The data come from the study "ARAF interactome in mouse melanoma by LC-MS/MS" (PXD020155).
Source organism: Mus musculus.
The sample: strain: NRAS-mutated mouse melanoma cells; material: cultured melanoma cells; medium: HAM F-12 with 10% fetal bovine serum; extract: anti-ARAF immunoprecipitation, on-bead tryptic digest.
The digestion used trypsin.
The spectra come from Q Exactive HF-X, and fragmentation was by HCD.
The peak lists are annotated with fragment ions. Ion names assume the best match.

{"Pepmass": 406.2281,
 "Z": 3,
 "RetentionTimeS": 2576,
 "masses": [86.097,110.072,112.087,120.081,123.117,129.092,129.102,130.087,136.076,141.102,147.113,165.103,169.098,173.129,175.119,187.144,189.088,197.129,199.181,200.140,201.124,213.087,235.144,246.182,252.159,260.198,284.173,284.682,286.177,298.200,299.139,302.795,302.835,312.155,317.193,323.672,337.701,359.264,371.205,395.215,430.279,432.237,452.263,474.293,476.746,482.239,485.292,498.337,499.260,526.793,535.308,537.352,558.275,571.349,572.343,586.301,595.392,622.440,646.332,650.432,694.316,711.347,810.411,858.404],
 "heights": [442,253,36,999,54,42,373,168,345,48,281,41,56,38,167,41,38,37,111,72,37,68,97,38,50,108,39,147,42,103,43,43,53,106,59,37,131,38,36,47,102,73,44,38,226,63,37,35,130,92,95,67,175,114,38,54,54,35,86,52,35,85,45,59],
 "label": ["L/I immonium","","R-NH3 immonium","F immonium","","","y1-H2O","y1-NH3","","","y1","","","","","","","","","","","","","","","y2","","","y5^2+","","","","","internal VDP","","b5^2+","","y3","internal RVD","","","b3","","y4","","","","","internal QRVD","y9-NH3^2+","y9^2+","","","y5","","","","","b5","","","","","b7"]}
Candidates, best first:
#1 FQRVDPDVLK (prob. 0.99)
Mods: none; Intensity explained: 49%; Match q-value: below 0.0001; Organism: Mus musculus; Order not shown by the fragments: Q2-R3, V4-D5